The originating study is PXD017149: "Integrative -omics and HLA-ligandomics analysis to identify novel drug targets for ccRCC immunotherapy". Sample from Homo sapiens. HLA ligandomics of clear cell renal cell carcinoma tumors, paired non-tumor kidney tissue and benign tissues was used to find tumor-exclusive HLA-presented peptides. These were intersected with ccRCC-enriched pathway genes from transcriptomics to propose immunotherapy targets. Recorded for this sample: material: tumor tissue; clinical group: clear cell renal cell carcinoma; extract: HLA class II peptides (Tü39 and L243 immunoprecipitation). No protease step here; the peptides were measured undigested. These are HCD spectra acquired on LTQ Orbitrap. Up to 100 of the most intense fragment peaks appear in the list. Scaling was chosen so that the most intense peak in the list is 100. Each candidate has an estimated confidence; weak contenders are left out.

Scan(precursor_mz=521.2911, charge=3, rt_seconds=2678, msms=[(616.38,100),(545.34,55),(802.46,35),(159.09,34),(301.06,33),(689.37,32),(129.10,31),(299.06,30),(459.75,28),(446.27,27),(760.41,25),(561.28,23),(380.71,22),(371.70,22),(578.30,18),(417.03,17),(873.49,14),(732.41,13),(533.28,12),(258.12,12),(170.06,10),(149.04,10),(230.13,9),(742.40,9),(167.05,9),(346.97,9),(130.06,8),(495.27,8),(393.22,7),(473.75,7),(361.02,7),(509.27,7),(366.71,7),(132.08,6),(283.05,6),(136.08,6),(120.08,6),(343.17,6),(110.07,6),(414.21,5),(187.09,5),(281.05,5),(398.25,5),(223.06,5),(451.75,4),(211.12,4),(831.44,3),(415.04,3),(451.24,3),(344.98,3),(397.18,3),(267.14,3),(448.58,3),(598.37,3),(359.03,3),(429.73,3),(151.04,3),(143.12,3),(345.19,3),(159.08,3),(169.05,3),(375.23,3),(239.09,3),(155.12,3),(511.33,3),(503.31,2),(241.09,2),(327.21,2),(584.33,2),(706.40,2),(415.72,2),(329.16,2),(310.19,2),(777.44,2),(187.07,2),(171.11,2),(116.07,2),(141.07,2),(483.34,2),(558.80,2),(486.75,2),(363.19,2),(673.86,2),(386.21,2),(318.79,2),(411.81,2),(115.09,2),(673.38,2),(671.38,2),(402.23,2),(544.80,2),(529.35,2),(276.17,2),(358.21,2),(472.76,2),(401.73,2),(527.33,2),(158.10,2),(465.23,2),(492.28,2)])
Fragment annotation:
* 375.23 = y3 +RLS
* 446.27 = y4 +A
* 545.34 = y5 +V
* 616.38 = y6 +A
* 802.46 = y7 +W
* 401.73 = y7²⁺
* 873.49 = y8 +A
* 187.07 = b2 +GE
* 343.17 = b3 +R
* 414.21 = b4 +A
* 561.28 = b5 +F
* 689.37 = b6 +K
* 345.19 = b6²⁺
* 760.41 = b7 +A
* 380.71 = b7²⁺
* 473.75 = b8²⁺ +W
* 509.27 = b9²⁺ +A
* 558.80 = b10²⁺ +V
* 358.21 = y3-NH3
* 527.33 = y5-H2O
* 598.37 = y6-H2O
* 393.22 = y7-NH3²⁺
* 397.18 = b4-NH3
* 742.40 = b7-H2O
* 371.70 = b7-H2O²⁺
* 465.23 = b8-NH3²⁺
* 159.08 = a2
* 386.21 = a4
* 533.28 = a5
* 732.41 = a7
* 143.12 = int(AV-CO)
* 171.11 = int(AV)
* 230.13 = int(AW-CO)
* 258.12 = int(AW)
* 276.17 = int(FK)
* 327.21 = int(VAR)
* 329.16 = int(AWA)
* 398.25 = int(AVAR)
* 503.31 = int(RAFK)
* 120.08 = immonium F
* 159.09 = immonium W
Best match: GERAFKAWAVARLS
Confidence: near certain, 99%
Lower-ranked matches: none found
Molecular formula: C71H112N22O18
Explained intensity: 60%
Bonds covered: 10 of 13
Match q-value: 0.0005
Protein: Albumin (ALB, P02768)
Residues: 231-244
Taxon: Homo sapiens
Observed mass: 1560.851 Da
Order not shown by the fragments: G1-E2, R12-S14